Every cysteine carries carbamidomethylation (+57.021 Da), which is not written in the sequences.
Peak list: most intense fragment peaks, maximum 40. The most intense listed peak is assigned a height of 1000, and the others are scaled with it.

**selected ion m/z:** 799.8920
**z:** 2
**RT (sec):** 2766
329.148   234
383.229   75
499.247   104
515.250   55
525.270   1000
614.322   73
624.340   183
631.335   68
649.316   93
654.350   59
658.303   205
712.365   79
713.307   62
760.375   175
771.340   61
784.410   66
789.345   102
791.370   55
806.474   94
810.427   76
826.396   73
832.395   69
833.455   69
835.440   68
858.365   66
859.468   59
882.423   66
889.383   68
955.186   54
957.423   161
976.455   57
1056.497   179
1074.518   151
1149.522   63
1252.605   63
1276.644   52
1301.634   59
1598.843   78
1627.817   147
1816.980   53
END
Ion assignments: 329.148 y2+; 383.229 internal SVVP; 525.270 y4+; 624.340 y5+; 658.303 b7+; 771.340 b8-H2O+; 789.345 b8+; 791.370 parent-NH3++; 810.427 y7+; 858.365 b9-H2O+; 957.423 b10-H2O+; 1056.497 b11-H2O+; 1074.518 b11+; 1252.605 b13-H2O+
Best hit: GSAEAELMSVVPVFY, fairly high
Cleavages seen: 5 of 14 | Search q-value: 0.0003 | Source protein: Complement C5 (C5, P01031) | Protein positions: 1006-1020 | Taxon: Homo sapiens | Observed mass: 1597.769 Da | Termini: one end was not made by the enzyme | Residues whose order the peaks leave open: G1-L7, S9-V10, P12-V13, F14-Y15

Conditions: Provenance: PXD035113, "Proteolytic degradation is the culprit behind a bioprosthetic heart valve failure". Organism: Homo sapiens. The digest was prepared with trypsin. The instrument in this experiment was maXis.